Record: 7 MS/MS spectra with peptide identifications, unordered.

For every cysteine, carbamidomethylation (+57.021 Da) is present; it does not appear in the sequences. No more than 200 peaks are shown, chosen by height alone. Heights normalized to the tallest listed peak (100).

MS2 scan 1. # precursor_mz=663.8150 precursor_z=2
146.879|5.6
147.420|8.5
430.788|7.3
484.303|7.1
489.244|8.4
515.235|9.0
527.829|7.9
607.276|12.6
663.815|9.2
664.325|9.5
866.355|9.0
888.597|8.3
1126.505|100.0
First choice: ISPCGSHVAAGDR
Match confidence: 0.90
Next best: none in contention
Molecular formula: C53H87N19O19S
Calculated monoisotopic mass: 1325.6146 Da
Intensity explained: 69%
Bond coverage: 4 of 12
Peak annotations:
y5 489.244
y11 1126.505
y12²⁺ 607.276
b5 515.235
p²⁺ 663.815

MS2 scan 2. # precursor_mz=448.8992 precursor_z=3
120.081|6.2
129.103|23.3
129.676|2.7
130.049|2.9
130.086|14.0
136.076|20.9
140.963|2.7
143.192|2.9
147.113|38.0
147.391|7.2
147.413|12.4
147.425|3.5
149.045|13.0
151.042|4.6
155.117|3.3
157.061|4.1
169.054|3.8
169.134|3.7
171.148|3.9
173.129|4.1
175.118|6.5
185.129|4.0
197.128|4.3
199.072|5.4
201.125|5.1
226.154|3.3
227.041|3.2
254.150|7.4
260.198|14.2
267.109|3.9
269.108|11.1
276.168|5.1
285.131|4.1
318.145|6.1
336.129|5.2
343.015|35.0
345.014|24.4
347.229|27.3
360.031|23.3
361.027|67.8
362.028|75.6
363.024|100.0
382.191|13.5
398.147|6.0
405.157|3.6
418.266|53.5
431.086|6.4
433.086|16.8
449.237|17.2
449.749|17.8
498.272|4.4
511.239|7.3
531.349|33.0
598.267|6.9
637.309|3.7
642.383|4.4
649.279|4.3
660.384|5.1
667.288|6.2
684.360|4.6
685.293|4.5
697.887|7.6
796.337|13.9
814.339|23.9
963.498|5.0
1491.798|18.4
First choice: LMHESSELASIK
Match confidence: 0.99
Next best: none in contention
Molecular formula: C57H97N15O20S
Calculated monoisotopic mass: 1343.6755 Da
Intensity explained: 34%
Bond coverage: 9 of 11
Peak annotations:
y1 147.113
y2 260.198
y3 347.229
y4 418.266
y5 531.349
y6 660.384
y9 963.498
b3 382.191
b4 511.239
b5 598.267
b6 685.293
b7 814.339
y1-H2O 129.103
y1-NH3 130.086
y4-NH3²⁺ 201.125
y6-H2O 642.383
b6-H2O 667.288
b7-H2O 796.337
internal MHE 398.147

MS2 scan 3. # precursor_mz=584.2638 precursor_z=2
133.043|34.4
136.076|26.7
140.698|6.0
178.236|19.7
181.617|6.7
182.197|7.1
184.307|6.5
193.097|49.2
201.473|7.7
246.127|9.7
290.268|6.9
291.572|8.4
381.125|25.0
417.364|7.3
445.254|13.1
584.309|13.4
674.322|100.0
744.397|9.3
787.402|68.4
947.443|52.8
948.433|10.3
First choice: GYCLNDNGVR
Match confidence: 0.90
Next best: none in contention
Molecular formula: C47H74N16O17S
Calculated monoisotopic mass: 1166.5139 Da
Intensity explained: 76%
Bond coverage: 4 of 9
Peak annotations:
y4 445.254
y6 674.322
y7 787.402
y8 947.443
b3 381.125
a2 193.097
imm. C(cam) 133.043
imm. Y 136.076

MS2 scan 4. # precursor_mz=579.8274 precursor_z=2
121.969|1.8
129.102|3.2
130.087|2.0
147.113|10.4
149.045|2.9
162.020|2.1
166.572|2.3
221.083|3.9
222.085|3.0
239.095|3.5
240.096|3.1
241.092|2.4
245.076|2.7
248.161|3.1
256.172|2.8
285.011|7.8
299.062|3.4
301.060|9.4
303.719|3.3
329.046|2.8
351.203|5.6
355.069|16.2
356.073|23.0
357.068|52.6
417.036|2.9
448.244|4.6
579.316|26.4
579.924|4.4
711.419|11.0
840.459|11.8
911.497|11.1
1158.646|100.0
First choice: VRQLVDEATK
Match confidence: 0.99
Next best: none in contention
Molecular formula: C49H87N15O17
Calculated monoisotopic mass: 1157.6404 Da
Intensity explained: 45%
Bond coverage: 4 of 9
Peak annotations:
y1 147.113
y2 248.161
y4 448.244
b6 711.419
b7 840.459
b8 911.497
y1-H2O 129.102
y1-NH3 130.087
p 1158.646

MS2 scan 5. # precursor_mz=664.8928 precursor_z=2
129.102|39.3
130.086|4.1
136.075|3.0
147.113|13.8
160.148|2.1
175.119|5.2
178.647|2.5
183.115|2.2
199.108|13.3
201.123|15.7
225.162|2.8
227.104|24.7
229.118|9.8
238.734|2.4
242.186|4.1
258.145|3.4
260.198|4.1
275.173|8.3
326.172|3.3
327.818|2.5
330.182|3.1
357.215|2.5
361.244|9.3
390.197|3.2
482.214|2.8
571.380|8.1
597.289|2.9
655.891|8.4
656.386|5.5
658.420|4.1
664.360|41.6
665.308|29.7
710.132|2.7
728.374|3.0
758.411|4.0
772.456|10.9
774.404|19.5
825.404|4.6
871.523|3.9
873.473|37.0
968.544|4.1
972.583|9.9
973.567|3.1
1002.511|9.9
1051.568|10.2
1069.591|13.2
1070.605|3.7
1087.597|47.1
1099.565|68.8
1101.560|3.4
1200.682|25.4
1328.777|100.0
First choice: KLDTVNSPITIK
Match confidence: 0.99
Next best: none in contention
Molecular formula: C59H105N15O19
Calculated monoisotopic mass: 1327.7711 Da
Intensity explained: 49%
Bond coverage: 10 of 11
Peak annotations:
y1 147.113
y2 260.198
y3 361.244
y5 571.380
y6 658.420
y7 772.456
y8 871.523
y9 972.583
y10 1087.597
y11 1200.682
b2 242.186
b3 357.215
b7 758.411
b9 968.544
b10 1069.591
y1-H2O 129.102
y1-NH3 130.086
b2-NH3 225.162
b10-H2O 1051.568
p-H2O²⁺ 655.891
p 1328.777

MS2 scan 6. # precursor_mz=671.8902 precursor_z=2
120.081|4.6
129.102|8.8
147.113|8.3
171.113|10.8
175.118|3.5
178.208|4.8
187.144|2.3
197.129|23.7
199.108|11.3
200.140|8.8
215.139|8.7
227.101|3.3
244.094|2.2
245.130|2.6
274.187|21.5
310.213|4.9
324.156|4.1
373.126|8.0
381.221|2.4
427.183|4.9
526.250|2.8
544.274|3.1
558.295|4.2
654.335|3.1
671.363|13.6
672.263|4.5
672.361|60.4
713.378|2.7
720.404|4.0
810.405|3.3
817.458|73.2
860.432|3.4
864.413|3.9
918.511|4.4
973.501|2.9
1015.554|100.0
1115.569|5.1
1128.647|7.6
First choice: ITLPTPFLADVR
Match confidence: 0.99
Next best: none in contention
Molecular formula: C63H103N15O17
Calculated monoisotopic mass: 1341.7656 Da
Intensity explained: 63%
Bond coverage: 7 of 11
Peak annotations:
y1 175.118
y2 274.187
y6 720.404
y7 817.458
y8 918.511
y9 1015.554
y10 1128.647
b2 215.139
b2-H2O 197.129
b3-H2O 310.213
a2 187.144
internal PT-CO 171.113
internal PT 199.108
internal PF 245.130
internal PFLAD 544.274
imm. F 120.081

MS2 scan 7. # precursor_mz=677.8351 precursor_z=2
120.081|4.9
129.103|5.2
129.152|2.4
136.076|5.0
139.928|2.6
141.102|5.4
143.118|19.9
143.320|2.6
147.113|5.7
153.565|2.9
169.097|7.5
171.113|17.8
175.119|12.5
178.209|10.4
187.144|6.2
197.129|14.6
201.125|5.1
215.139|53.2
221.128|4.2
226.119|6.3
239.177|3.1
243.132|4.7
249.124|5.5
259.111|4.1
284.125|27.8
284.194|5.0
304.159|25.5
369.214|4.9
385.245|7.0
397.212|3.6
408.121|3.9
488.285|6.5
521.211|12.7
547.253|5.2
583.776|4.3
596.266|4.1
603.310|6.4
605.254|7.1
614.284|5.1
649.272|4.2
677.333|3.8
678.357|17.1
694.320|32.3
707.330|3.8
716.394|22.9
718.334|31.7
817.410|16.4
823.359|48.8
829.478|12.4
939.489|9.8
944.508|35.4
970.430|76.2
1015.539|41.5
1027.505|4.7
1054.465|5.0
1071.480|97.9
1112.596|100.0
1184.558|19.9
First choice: GLLTFEFQDER
Match confidence: 0.99
Next best: none in contention
Molecular formula: C61H91N15O20
Calculated monoisotopic mass: 1353.6565 Da
Intensity explained: 50%
Bond coverage: 8 of 10
Peak annotations:
y1 175.119
y2 304.159
y4 547.253
y5 694.320
y6 823.359
y7 970.430
y8 1071.480
y9 1184.558
b2 171.113
b3 284.194
b4 385.245
y9-H2O²⁺ 583.776
a2 143.118
internal LT-CO 187.144
internal LT-H2O 197.129
internal LT 215.139
internal TF-CO 221.128
internal TF 249.124
imm. F 120.081

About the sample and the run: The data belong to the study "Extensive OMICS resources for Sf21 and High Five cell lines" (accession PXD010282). The study covers Spodoptera frugiperda and Trichoplusia ni. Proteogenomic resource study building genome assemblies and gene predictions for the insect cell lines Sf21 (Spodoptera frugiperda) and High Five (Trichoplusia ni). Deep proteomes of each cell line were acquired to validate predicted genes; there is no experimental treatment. The peptides come from proteins digested with trypsin. These are deconvoluted peaks, so an ion of higher charge, the precursor included, can appear at its 1+ m/z.